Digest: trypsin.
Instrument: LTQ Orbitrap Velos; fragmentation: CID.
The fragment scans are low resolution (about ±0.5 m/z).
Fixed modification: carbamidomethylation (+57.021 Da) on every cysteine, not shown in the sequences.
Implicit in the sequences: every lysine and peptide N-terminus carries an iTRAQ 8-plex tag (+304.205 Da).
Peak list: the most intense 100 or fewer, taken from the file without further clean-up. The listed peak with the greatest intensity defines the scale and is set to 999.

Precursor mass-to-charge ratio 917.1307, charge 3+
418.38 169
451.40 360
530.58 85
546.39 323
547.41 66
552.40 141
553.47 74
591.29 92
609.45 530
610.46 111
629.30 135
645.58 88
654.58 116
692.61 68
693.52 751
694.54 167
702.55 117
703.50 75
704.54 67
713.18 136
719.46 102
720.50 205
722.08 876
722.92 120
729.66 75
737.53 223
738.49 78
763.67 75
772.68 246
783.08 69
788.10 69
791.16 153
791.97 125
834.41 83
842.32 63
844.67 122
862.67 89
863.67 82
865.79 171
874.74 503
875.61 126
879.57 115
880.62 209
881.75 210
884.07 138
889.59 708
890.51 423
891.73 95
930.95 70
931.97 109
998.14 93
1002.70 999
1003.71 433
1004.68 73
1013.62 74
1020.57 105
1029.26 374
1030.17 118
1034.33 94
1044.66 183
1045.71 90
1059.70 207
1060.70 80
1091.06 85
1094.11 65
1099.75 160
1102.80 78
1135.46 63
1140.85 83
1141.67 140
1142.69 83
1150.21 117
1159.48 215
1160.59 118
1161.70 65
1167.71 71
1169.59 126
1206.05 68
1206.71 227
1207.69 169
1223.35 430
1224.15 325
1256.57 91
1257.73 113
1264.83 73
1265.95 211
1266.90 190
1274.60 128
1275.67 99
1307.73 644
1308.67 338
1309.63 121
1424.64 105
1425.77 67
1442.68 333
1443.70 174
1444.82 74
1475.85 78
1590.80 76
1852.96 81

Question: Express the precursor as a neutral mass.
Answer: 2748.370 Da, calculated as (m/z − 1.00728) × 3.

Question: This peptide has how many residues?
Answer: A total of 19 residues.

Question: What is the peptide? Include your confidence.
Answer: LQM(ox)PVLGM(ox)TPADDFCQGTK [very high, 99%]

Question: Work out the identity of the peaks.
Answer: b1 = 418.38 | y1 = 451.40 | b2 = 546.39 | b2 isotope = 547.41 | y2 = 552.40 | y3 = 609.45 | y3 isotope = 610.46 | b9-H2O++ = 645.58 | b9++ = 654.58 | b3 = 693.52 | b3 isotope = 694.54 | y4-H2O = 719.46 | y4-NH3 = 720.50 | y10++ = 722.08 | b11-H2O++ = 729.66 | y4 = 737.53 | y11-H2O++ = 763.67 | y11++ = 772.68 | b13-H2O++ = 844.67 | y13++ = 874.74 | y5-H2O = 879.57 | b5 = 889.59 | b5 isotope = 890.51 | y14++ = 930.95 | b15-H2O++ = 998.14 | b6 = 1002.70 | b6 isotope = 1003.71 | y16++ = 1029.26 | y6 = 1044.66 | y6 isotope = 1045.71 | b7 = 1059.70 | b7 isotope = 1060.70 | b17++ = 1099.75 | y17++ = 1102.80 | b18++ = 1150.21 | b8 = 1206.71 | b8 isotope = 1207.69 | y8 = 1274.60 | y8 isotope = 1275.67 | b9 = 1307.73 | b9 isotope = 1308.67 | y10 = 1442.68 | y10 isotope = 1443.70 | b11 = 1475.85 | b12 = 1590.80 | b14 = 1852.96

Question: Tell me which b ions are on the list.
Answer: b1, b2, b3, b5, b6, b7, b8, b9, b11, b12, b14, b17 and b18.

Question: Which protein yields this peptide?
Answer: Dihydropyrimidinase-related protein 4 (Dpysl4, Q62951, Rattus norvegicus), residues 68 to 86.

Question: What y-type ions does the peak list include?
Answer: y1, y2, y3, y4, y6, y8, y10, y11, y13, y14, y16 and y17.